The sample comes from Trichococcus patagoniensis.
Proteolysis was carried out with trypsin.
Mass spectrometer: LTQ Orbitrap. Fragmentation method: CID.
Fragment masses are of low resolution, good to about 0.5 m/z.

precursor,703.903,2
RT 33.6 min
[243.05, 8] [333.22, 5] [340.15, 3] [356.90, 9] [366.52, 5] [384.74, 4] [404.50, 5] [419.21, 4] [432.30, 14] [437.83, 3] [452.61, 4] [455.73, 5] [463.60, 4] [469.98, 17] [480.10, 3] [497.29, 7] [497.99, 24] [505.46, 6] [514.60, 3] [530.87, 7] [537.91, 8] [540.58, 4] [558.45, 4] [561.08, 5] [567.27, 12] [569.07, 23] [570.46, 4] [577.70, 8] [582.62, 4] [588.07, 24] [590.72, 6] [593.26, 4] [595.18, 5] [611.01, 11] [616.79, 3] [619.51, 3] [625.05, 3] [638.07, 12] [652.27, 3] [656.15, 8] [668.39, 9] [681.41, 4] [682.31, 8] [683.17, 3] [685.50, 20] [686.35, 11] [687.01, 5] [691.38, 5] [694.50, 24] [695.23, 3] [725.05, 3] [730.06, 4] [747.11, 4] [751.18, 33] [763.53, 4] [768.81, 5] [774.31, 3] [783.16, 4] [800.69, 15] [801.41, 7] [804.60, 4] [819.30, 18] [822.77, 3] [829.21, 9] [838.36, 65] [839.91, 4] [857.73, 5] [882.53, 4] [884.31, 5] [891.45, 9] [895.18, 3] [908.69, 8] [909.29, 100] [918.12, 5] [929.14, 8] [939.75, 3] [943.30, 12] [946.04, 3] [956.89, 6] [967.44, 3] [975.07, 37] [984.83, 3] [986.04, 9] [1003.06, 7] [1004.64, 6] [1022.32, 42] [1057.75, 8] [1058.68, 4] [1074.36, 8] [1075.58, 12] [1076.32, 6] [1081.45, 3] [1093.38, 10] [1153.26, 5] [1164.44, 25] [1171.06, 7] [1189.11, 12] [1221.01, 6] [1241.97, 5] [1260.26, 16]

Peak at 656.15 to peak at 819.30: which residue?
The gap equals 163.15 and corresponds to tyrosine (Y), which has a residue mass of 163.06.

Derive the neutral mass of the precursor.
It comes to 1405.791 Da, via (m/z − 1.00728) × 2.

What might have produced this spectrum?
LEAALASYGVTIAK
Probability correct: 99%

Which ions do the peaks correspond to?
{"588.07": "y6", "751.18": "y7", "838.36": "y8", "909.29": "y9", "1022.32": "y10", "1093.38": "y11", "1164.44": "y12", "243.05": "b2", "497.99": "b5", "569.07": "b6", "656.15": "b7", "819.30": "b8", "975.07": "b10", "1260.26": "b13", "480.10": "b5-H2O", "638.07": "b7-H2O", "356.90": "a4", "469.98": "a5", "694.50": "p-H2O^2"}